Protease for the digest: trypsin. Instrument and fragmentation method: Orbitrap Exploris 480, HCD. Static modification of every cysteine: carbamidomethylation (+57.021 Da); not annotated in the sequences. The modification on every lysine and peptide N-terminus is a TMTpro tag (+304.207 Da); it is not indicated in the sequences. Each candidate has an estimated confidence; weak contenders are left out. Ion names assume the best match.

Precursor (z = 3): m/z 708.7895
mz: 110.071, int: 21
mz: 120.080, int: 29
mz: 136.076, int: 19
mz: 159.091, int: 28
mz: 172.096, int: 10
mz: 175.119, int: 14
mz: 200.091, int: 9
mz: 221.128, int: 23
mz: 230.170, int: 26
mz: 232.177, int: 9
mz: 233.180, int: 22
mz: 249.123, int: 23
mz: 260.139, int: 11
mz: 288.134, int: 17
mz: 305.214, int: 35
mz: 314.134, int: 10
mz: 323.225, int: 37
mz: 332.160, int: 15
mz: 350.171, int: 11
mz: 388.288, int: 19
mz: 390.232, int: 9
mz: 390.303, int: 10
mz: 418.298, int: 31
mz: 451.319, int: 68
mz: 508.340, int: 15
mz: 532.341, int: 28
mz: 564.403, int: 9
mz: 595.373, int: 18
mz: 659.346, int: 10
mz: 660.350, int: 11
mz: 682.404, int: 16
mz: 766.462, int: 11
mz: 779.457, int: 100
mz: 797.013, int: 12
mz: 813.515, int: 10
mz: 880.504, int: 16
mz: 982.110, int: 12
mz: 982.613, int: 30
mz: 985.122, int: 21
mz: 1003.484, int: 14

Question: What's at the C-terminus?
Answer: That is lysine (K).

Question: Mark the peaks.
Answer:
mz,ion
451.319,y1
766.462,y4
797.013,y9(2+)
418.298,b1
532.341,b2
813.515,b5
390.303,a1
305.214,intact tag

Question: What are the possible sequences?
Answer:
1. INPLALKESVK [99%]

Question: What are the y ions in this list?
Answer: y1, y4 and y9.

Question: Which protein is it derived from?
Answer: Apolipoprotein B-100 (APOB, P04114), residues 2819 to 2829.

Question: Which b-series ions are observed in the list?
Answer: b1, b2 and b5.